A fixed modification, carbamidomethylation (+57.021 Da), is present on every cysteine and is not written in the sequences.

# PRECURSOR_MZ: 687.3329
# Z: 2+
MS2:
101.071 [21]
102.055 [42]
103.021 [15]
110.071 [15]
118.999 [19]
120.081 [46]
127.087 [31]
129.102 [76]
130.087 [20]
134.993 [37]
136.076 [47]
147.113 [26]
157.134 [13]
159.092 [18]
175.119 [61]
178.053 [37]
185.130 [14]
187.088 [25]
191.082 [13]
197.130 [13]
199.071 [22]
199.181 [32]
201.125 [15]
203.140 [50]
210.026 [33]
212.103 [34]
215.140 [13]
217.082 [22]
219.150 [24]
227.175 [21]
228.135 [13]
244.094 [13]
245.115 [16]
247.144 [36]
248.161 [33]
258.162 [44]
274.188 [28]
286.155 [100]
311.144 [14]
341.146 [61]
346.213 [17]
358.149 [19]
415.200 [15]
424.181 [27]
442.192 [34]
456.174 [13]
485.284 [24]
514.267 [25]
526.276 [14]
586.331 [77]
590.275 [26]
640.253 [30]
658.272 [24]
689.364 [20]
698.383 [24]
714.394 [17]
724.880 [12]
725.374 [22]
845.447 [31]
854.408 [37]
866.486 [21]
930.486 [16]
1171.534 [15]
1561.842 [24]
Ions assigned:
286.155 b2
203.140 y2
258.162 a2
102.055 E immonium
854.408 b7
514.267 b4
725.374 b6
159.092 W immonium
1171.534 b10
185.130 y2-H2O
Candidates:
* VWLDPNETSEIA [0.75]

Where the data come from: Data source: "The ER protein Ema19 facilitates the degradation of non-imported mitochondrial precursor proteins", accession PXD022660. The study's record names Chlamydomonas reinhardtii and Saccharomyces cerevisiae. Experimental condition: material: cell lysate; medium: full medium with 2% glucose; extract: GFP-Trap co-immunoprecipitation, on-bead tryptic digest. Proteolysis was carried out with trypsin. Acquisition was done on Q Exactive HF. Note that fragments of known charge are reported as if singly charged.